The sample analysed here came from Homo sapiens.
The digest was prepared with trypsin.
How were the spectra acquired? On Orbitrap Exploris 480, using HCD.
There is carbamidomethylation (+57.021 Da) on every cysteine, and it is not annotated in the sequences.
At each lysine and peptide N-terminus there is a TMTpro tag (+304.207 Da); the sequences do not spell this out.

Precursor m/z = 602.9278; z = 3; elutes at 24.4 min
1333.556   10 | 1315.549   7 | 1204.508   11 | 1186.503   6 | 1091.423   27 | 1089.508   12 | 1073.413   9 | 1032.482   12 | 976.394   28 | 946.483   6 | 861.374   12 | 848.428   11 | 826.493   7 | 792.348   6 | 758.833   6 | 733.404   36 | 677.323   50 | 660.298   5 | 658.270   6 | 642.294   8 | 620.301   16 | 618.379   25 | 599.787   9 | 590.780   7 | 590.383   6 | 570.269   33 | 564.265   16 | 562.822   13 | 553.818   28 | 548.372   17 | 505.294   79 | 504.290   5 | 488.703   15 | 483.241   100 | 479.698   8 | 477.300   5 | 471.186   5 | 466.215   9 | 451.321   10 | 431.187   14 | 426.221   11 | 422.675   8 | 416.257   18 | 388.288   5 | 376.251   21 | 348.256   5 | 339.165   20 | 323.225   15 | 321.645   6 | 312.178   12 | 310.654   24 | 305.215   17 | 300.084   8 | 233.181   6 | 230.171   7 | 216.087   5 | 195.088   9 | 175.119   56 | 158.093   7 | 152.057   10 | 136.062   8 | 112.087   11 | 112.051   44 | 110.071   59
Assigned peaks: imm H at 110.07; imm R-NH3 at 112.09; y1-NH3 at 158.09; y1 at 175.12; GH internal at 195.09; tag ion at 305.22; y5 2+ at 310.65; y2 at 312.18; y6 2+ at 339.17; a1 at 348.26; b1 at 376.25; y3 at 426.22; y8-H3PO4 2+ at 431.19; y4-NH3 at 466.22; a2 at 477.30; y4 at 483.24; y9-H3PO4 2+ at 488.70; b2 at 505.29; parent-H3PO4 3+ at 570.27; a3 at 590.38; b3 at 618.38; y5 at 620.30; b10-H3PO4 2+ at 642.29; y6-NH3 at 660.30; y6 at 677.32; b4 at 733.40; y7 at 792.35; b5 at 848.43; y8-H3PO4 at 861.37; y9-H3PO4 at 976.39; b7-H3PO4 at 1032.48; b8-H3PO4 at 1089.51; y10-H3PO4 at 1091.42; y11-H3PO4 at 1204.51; y12-H3PO4 at 1333.56
Proposed sequence: AELDDS(+79.97)DGHGNHR
ID confidence: 0.99
Not ruled out: -
Modified residues: phosphorylation on S6 | Monoisotopic mass: 1805.7655 Da | Precursor error: -2.2 ppm | Intensity explained: 72% | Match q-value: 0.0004 | Protein match: Solute carrier family 12 member 4 (SLC12A4, Q9UP95) | Residues: 32-44 | Species: Homo sapiens | Measured neutral mass: 1805.762 Da | Order taken from the database: none